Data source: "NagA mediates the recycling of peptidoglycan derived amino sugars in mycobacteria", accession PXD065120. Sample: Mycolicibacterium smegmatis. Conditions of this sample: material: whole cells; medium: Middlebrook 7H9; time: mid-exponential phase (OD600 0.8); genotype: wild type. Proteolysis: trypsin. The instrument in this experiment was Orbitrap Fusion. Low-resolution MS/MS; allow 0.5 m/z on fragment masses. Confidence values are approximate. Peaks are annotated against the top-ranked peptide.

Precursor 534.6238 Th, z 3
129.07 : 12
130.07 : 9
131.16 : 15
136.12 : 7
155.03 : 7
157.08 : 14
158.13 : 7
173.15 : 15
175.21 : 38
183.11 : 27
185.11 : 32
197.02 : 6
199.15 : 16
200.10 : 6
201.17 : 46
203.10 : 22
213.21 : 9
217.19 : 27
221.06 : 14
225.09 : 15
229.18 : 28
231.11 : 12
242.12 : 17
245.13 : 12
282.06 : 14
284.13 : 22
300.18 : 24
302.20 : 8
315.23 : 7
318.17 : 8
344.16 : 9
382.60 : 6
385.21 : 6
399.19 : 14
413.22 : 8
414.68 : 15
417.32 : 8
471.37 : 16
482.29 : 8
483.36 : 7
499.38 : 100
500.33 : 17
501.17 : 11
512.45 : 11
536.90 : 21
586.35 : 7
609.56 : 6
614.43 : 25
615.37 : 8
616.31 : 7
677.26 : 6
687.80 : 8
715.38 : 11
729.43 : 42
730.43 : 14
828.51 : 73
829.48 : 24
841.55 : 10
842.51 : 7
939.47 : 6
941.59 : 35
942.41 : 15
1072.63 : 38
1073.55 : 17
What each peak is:
* 175.21 = y1 +R
* 499.38 = y4 +PVK
* 614.43 = y5 +D
* 729.43 = y6 +D
* 828.51 = y7 +V
* 414.68 = y7(2+)
* 941.59 = y8 +L
* 471.37 = y8(2+)
* 1072.63 = y9 +M
* 536.90 = y9(2+)
* 586.35 = y10(2+) +V
* 229.18 = b2 +LD
* 482.29 = y4-17
* 413.22 = b4-18
* 201.17 = a2
* 302.20 = a3
* 500.33 = y4 iso1
* 615.37 = y5 iso1
* 730.43 = y6 iso1
* 829.48 = y7 iso1
* 942.41 = y8 iso1
* 1073.55 = y9 iso1
Sequence: LDTTVMLVDDPVKR (99%)
PTMs: none | Monoisotopic mass: 1600.8494 Da | Precursor error: +0.1 ppm | Explained intensity: 54% | Cleavages seen: 9 of 13 | Protein: asparagine synthase (glutamine-hydrolyzing) (MSMEI_2532, I7FBU9) | Protein positions: 451-464 | Organism: Mycolicibacterium smegmatis